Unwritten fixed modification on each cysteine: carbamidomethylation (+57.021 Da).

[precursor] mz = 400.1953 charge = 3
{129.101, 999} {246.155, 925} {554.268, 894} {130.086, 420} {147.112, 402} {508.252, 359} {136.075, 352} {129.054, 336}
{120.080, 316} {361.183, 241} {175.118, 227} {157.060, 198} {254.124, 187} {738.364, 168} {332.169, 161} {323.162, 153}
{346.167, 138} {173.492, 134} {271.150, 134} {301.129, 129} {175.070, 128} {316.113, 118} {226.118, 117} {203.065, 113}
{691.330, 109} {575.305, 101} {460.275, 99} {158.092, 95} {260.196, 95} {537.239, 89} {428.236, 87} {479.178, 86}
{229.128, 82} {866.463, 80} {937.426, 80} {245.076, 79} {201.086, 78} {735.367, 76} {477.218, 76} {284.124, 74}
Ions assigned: y1 +R 175.118; y2 +A 246.155; y3 +D 361.183; y4 +F 508.252; y5 2+ +H 323.162; b2 +NR 271.150; b5 +PAD 554.268; b6 +H 691.330; b6 2+ 346.167; b8 2+ +FD 477.218; y1-NH3 158.092; y2-NH3 229.128; b2-NH3 254.124; b5-NH3 537.239; internal PAD 284.124; immonium F 120.080
Sequence: NRPADHFDAR (confident)
Formula: C50H75N19O16
Bonds covered: 6 of 9
Precursor neutral mass: 1197.564 Da

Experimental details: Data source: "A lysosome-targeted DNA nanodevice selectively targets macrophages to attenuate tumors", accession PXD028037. Sample: Mus musculus. Digestion: trypsin. The measurements used Orbitrap Fusion Lumos as the mass spectrometer and HCD for fragmentation.